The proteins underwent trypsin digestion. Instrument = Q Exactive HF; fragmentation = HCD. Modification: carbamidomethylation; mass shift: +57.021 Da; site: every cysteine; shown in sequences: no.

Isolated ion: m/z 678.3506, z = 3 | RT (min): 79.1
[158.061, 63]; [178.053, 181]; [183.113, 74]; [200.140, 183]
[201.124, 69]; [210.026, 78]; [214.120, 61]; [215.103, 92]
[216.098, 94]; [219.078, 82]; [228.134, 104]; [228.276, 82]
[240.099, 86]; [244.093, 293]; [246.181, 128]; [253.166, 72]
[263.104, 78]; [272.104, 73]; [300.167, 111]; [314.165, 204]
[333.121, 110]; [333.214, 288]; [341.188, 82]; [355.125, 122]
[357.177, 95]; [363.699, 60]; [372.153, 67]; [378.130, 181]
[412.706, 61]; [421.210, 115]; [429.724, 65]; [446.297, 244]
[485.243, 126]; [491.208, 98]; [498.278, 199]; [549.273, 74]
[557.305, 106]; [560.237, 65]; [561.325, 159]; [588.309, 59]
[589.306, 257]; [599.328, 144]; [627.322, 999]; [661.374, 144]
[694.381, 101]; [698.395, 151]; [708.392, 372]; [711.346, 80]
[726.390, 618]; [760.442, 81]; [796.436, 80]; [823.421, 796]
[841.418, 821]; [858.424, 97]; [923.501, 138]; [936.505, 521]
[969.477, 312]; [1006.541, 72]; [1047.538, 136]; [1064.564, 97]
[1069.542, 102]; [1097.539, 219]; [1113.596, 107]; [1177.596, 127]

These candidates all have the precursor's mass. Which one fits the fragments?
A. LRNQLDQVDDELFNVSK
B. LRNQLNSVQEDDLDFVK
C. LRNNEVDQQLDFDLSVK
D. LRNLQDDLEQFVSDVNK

C, LRNNEVDQQLDFDLSVK.

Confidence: 99%
Annotated peaks:
  183.113 internal-LS-H2O
  201.124 internal-LS
  215.103 internal-VD
  216.098 internal-NE-CO
  244.093 internal-NE
  246.181 y_2
  253.166 b_2-NH3
  263.104 internal-DF
  314.165 b_5(2+)
  333.214 y_3
  357.177 internal-QLD
  363.699 b_6(2+)
  372.153 internal-DQQ
  378.130 internal-DFD
  421.210 b_7(2+)
  446.297 y_4
  485.243 b_8(2+)
  498.278 b_4
  549.273 b_9(2+)
  561.325 y_5
  599.328 a_5
  627.322 b_5
  698.395 a_6
  708.392 y_6
  726.390 b_6
  823.421 y_7
  841.418 b_7
  936.505 y_8
  969.477 b_8
  1047.538 y_9-NH3
  1064.564 y_9
  1069.542 a_9
  1097.539 b_9